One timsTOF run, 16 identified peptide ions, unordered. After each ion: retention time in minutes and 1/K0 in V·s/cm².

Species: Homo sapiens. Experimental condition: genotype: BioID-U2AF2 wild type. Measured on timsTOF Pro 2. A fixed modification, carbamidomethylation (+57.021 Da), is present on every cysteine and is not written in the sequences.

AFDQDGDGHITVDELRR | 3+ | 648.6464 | 51.8 min | 0.948
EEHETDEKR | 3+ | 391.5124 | 92.0 min | 0.733
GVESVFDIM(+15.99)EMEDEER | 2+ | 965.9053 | 79.2 min | 1.133
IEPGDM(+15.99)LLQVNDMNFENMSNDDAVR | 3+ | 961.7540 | 86.9 min | 1.017
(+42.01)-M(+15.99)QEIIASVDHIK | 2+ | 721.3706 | 70.5 min | 1.079
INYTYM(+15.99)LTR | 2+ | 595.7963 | 53.7 min | 0.935
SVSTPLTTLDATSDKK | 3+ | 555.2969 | 53.2 min | 0.900
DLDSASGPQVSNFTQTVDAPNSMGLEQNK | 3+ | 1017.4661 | 77.8 min | 1.053
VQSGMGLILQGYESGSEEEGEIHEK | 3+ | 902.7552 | 72.3 min | 1.107
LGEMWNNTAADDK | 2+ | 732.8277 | 52.2 min | 1.017
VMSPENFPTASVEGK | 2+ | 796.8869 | 59.7 min | 1.062
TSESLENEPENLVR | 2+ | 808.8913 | 56.7 min | 1.040
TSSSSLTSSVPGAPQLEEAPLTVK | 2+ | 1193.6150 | 77.1 min | 1.294
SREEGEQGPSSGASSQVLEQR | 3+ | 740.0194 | 35.6 min | 0.911
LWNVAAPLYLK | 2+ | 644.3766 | 83.1 min | 0.953
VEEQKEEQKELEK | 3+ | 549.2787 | 30.5 min | 0.851